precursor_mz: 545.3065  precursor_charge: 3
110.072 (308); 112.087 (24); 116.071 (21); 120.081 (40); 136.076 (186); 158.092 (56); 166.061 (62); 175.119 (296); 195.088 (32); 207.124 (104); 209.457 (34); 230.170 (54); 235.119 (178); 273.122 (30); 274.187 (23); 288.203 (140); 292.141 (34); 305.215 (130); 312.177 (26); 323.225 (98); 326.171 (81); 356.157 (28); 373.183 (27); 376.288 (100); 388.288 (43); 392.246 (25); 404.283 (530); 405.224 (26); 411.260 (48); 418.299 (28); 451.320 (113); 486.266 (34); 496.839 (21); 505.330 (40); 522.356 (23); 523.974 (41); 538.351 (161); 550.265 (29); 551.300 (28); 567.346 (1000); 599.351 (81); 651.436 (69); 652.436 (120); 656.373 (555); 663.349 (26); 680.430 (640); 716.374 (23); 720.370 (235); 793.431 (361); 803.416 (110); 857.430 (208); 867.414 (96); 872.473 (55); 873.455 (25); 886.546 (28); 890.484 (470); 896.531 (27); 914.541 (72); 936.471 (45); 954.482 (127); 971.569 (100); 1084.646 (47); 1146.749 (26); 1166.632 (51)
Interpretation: [TMTpro]-VYIPHGLIM[Oxidation]DR (high)
Calculated mass: 1632.8982 Da; Error: -0.3 ppm; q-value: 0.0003; Protein: Hypoxanthine phosphoribosyltransferase (HPRT1, A0A9F5J169)
Identified fragments:
- y1, 175.119
- y4, 550.265
- y5, 663.349
- y6, 720.370
- y7, 857.430
- y8, 954.482
- b1, 404.283
- b2, 567.346
- b3, 680.430
- b5, 914.541
- b6, 971.569
- b7, 1084.646
- y1-17, 158.092
- y2-17, 273.122
- y3-64, 373.183
- y4-64, 486.266
- y5-64, 599.351
- y6-64, 656.373
- y7-64, 793.431
- y8-64, 890.484
- y8-18, 936.471
- y10-64, 1166.632
- b5-18, 896.531
- a1, 376.288
- a3, 652.436
- a5, 886.546
- parent-64^3+, 523.974
- int. HG, 195.088
- int. PH-28, 207.124
- int. PH, 235.119
- int. PHG, 292.141
- int. IPHG, 405.224
- imm(H), 110.072
- imm(R-17), 112.087
- imm(Y), 136.076
- intact tag, 305.215

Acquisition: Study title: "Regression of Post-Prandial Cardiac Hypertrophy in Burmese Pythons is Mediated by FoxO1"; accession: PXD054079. Species sampled: Python bivittatus. Cleavage enzyme: trypsin. Note that the instrument was Q Exactive HF-X. Processing: isotope clusters collapsed and converted to charge 1; other peaks left as measured.